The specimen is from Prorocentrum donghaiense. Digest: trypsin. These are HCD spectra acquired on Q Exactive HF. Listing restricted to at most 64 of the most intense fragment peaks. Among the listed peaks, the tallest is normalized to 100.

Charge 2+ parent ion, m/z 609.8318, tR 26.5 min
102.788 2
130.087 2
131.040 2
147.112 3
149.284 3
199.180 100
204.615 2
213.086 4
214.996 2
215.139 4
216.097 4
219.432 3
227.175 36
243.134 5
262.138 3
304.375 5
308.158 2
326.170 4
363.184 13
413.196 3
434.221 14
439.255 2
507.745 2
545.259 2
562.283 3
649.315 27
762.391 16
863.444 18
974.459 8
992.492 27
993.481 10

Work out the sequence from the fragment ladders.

The neutral mass of the precursor (m/z 609.8318, 2+) is 1217.649 Da.

From a start of water plus a proton (19.018), the y ions read from the C-terminal end:
y1 147.112: +128.094 = K
y2 262.138: +115.026 = D
y3 363.184: +101.046 = T
y4 434.221: +71.037 = A
y5 562.283: +128.062 = Q
y6 649.315: +87.032 = S
y7 762.391: +113.076 = L/I
y8 863.444: +101.053 = T
y9 992.492: +129.048 = E
Subtracting the last y ion from MH+: 226.16 = maybe L/I + L/I

The steps fix (226.16 Da)ETLSQATDK, where a mass stands for residues that they leave open. Read L as L or I.

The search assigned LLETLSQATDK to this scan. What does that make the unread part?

The gap of 226.16 is LL, calculated 226.168.
Whole peptide: calculated 1217.650 Da, measured 1217.649.

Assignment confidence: 0.99
Fragment matches: y1 (147.11); y2 (262.14); y3 (363.18); y4 (434.22); y5 (562.28); y6 (649.32); y7 (762.39); y8 (863.44); y9 (992.49); b2 (227.18); y1-NH3 (130.09); y5-NH3 (545.26); b4-H2O (439.26); a2 (199.18); TL internal (215.14); SQ internal (216.10); LE internal (243.13)